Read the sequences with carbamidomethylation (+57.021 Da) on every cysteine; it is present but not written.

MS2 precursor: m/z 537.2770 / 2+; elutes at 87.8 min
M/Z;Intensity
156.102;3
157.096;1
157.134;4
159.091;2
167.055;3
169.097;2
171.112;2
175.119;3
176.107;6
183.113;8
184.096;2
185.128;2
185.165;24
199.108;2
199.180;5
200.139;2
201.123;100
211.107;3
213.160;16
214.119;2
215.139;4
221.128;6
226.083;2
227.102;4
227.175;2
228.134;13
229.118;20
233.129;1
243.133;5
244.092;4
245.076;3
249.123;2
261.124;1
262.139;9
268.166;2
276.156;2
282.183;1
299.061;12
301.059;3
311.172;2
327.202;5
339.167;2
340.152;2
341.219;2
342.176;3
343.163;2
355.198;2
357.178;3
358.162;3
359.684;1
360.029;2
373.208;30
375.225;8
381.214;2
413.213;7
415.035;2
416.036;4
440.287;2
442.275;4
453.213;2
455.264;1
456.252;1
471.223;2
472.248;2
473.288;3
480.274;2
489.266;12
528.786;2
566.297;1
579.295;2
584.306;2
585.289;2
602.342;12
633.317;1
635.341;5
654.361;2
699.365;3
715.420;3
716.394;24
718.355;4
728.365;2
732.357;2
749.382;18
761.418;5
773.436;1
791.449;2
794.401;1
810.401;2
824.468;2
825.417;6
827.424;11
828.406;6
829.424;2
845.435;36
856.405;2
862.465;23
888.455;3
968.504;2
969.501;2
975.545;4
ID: DLENLNLDK
Match probability: 99%
Precursor error: -0.6 ppm
Share of listed intensity explained: 47%
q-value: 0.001
From protein: Uncharacterized protein (aq_199, O66578)
Organism: Aquifex aeolicus
Measured neutral mass: 1072.539 Da
Order not fixed by the main ion series: D1-L2, N4-L5, D8-K9
Ion assignments: NL-CO internal (200.14), a2 (201.12), b2-H2O (211.11), LE-CO internal (215.14), EN-H2O internal (226.08), NL internal (228.13), b2 (229.12), LE internal (243.13), EN internal (244.09), y2 (262.14), LEN-H2O internal (339.17), b3-H2O (340.15), LNL internal (341.22), NLN internal (342.18), NLD internal (343.16), LEN internal (357.18), b3 (358.16), y3 (375.23), NLNL internal (455.26), y4 (489.27), b5 (585.29), y6-NH3 (699.37), y6 (716.39), b7-H2O (794.40), y7-H2O (827.42), y7-NH3 (828.41), y7 (845.44)
Another precursor seems to contribute: VLINVYPEK, 2+, precursor 537.81. Ions: b2 (213.16), y2 (276.16), y3 (373.21), b4 (440.29), y5 (635.34), y6 (749.38), y7 (862.47), y8 (975.55)

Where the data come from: Sample organism: Aquifex aeolicus. Recorded for this sample: strain: VF5; material: cells; medium: SME mineral medium with thiosulfate under H2/CO2; time: late exponential phase; extract: total protein extract (5% SDS), S-Trap digestion. Proteolysis: trypsin. The mass spectrometer used was Q Exactive, with HCD as the fragmentation method.